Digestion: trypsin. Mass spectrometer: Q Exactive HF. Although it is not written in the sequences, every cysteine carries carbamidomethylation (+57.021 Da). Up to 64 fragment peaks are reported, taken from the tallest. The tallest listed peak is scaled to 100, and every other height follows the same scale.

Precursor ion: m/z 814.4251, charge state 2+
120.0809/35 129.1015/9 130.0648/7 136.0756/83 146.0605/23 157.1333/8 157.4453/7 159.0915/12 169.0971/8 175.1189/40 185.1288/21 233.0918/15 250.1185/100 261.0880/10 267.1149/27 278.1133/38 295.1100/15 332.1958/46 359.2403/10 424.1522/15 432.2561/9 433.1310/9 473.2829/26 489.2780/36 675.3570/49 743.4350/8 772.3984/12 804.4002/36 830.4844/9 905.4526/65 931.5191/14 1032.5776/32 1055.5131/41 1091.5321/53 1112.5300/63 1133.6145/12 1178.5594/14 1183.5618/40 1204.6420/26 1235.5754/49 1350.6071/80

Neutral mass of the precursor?
It is 1626.836 Da, since (m/z − 1.00728) × 2 gives that value.

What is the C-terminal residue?
R, that is, arginine.

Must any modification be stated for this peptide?
No, nothing to report.

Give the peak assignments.
- immonium F, 120.08
- a(2), 157.13
- y(1), 175.12
- b(2), 185.13
- b(3), 332.20
- y(4), 473.28
- y(7), 772.40
- y(10), 1055.51
- y(11), 1112.53
- y(12), 1183.56

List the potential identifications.
LAFLAGPADSPDGLQR (almost certain, 99%)
Further peaks fit a co-eluting peptide: NYDGSWTEWGSAVR [z=2] - b(2) 278.11, y(4) 432.26, y(5) 489.28, y(6) 675.36, y(7) 804.40, y(8) 905.45, y(9) 1091.53, y(10) 1178.56, y(11) 1235.58, y(12) 1350.61